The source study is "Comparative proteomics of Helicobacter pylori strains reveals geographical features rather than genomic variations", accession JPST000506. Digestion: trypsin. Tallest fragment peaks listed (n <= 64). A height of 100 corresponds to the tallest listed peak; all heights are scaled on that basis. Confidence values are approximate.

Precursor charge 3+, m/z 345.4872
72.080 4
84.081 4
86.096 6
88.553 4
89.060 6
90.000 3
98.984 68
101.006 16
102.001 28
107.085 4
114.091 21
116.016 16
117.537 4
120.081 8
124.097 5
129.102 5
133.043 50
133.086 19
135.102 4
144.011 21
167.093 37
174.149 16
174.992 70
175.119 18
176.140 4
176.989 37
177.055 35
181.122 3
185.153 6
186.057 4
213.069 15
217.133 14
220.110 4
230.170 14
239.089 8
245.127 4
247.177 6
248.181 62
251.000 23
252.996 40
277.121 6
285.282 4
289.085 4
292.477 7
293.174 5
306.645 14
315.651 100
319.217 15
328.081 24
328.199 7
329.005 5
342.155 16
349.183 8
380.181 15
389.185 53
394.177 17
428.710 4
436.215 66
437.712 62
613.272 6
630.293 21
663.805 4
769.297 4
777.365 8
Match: C[Carbamidomethyl]PFH[Carbamidomethyl]SSSR
Chance of being right: 90%
Monoisotopic mass: 1033.4400 Da; Precursor error: -0.2 ppm; Organism: Helicobacter pylori; Stretches of unproven order: none
Ion assignments:
315.651 y5++
436.215 y4+
437.712 y7++
389.185 y6++
133.043 a1+
630.293 y5+
175.119 y1+
380.181 y6-H2O++
306.645 y5-H2O++
349.183 y3+
120.081 Imm-F
777.365 y6+
613.272 y5-NH3+
428.710 y7-H2O++
245.127 y2-NH3+